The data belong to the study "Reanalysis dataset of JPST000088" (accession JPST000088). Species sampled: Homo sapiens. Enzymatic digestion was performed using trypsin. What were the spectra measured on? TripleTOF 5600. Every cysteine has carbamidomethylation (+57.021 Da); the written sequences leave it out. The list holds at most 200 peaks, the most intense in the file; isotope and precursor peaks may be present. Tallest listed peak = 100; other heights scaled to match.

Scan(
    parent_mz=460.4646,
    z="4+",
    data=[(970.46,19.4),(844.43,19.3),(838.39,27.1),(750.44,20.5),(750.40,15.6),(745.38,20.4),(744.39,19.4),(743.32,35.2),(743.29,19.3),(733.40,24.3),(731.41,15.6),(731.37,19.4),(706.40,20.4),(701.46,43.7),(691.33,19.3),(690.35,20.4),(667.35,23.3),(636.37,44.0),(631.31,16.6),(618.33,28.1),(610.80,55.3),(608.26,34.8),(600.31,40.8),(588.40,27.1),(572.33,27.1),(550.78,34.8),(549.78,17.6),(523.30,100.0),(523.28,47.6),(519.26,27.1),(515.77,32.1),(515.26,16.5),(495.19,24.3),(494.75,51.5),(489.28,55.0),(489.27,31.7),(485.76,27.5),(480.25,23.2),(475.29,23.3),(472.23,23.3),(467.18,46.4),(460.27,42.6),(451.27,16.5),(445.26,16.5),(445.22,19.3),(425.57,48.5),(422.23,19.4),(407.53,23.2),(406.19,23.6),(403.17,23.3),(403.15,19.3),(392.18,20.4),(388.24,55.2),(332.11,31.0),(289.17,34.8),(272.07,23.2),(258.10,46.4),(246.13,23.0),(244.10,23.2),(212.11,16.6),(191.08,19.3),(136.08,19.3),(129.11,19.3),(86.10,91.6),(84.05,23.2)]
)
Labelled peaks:
ion	m/z
y_2 +NR	289.17
y_3 +V	388.24
y_4 +T	489.28
y_5 +E	618.33
y_6 +L	731.41
y_8(2+) +PC	494.75
b_3 +TDD	332.11
b_5 +YL	608.26
y_5-H2O	600.31
y_9-H2O(2+)	549.78
imm(L/I)	86.10
imm(Y)	136.08
Top candidate: TDDYLDQPCLETVNR - 0.90
Calculated monoisotopic mass: 1837.8152 Da
Bond coverage: 8 of 14
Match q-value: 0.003
Protein match: Rab GDP dissociation inhibitor alpha (GDI1, P31150)